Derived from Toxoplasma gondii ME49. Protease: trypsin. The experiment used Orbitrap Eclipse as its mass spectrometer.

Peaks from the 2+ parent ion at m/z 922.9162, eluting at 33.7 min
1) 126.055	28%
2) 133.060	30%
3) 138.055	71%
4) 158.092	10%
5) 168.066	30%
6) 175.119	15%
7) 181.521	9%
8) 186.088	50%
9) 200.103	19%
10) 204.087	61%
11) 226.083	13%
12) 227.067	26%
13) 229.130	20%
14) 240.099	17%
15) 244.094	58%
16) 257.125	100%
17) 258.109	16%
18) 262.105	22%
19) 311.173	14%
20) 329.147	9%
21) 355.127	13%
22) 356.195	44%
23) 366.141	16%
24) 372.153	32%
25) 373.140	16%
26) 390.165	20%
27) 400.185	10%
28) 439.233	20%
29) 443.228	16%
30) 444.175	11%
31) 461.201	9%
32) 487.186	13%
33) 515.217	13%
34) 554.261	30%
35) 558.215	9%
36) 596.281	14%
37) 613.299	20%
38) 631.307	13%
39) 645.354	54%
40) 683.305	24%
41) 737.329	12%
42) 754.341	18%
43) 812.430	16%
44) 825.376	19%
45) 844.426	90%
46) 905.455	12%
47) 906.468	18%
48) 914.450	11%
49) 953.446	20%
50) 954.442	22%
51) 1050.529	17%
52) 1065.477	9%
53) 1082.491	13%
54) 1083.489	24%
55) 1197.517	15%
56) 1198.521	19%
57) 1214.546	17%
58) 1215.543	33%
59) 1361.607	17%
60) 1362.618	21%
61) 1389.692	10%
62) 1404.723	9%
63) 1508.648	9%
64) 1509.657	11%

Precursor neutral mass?
1843.818 Da, obtained as 2 × (m/z − 1.00728).

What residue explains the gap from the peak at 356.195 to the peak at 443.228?
Spacing 87.033 -> serine (S), residue mass 87.032.

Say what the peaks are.
y(1) 133.060
y(2) 262.105
y(3) 390.165
y(4) 461.201
y(11) 1214.546
b(2) 186.088
b(3) 257.125
b(4) 356.195
b(5) 443.228
b(7) 631.307
y(2)-H2O 244.094
y(3)-H2O 372.153
y(3)-NH3 373.140
y(4)-NH3 444.175
y(5)-NH3 515.217
y(11)-NH3 1197.517
b(3)-NH3 240.099
b(7)-H2O 613.299
a(2) 158.092
a(3) 229.130
PVN internal 311.173
AQE internal 329.147
EAAQ internal 400.185
PVNQ internal 439.233
PVNQD internal 554.261
PVNQDE internal 683.305
y(11)-NH3 isotope 1198.521

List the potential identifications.
1. NAAVSSTPVNQDEAAQEN (99%)

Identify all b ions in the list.
b2, b3, b4, b5 and b7.

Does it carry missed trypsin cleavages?
Missed cleavages: none.